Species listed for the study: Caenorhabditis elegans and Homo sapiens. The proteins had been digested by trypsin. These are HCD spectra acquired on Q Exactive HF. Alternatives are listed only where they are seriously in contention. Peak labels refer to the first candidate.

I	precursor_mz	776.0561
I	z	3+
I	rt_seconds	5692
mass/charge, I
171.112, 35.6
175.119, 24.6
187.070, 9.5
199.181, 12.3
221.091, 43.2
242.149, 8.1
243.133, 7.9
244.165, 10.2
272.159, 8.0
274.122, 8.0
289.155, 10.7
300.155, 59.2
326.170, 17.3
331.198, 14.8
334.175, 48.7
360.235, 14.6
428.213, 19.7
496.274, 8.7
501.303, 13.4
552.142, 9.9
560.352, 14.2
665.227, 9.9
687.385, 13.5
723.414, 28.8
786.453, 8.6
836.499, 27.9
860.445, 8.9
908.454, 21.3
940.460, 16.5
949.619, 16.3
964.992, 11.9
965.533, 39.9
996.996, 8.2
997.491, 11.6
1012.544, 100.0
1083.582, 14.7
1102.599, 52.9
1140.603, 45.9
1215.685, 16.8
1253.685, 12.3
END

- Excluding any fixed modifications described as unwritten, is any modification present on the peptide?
  Yes, as follows: carbamidomethylation on C5 and oxidation on M6.

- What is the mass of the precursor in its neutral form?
  It is 2325.146 Da, since (m/z − 1.00728) × 3 gives that value.

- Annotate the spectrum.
  175.119 y1 +R; 360.235 y3 +GK; 560.352 y5 +TV; 723.414 y6 +Y; 836.499 y7 +I; 965.533 y8 +E; 1102.599 y9 +H; 1215.685 y10 +I; 860.445 y14 2+; 940.460 y15 2+ +C(+57.02); 996.996 y16 2+ +I; 221.091 b2 +YG; 334.175 b3 +I; 908.454 y15-CH4SO 2+; 964.992 y16-CH4SO 2+; 552.142 int C(+57.02)M(+15.99)ED; 997.491 y16 2+ 13C

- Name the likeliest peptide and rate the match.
  YGIIC(+57.02)M(+15.99)EDLIHEIYTVGKR (0.99)
Looks chimeric with: IGELGAPEVWGLSPK, 2+, precursor 776.92. Ions: 171.112 b2; 244.165 y2; 300.155 b3; 331.198 y3; 501.303 y5; 687.385 y6; 786.453 y7; 1012.544 y9; 1083.582 y10; 1140.603 y11; 1253.685 y12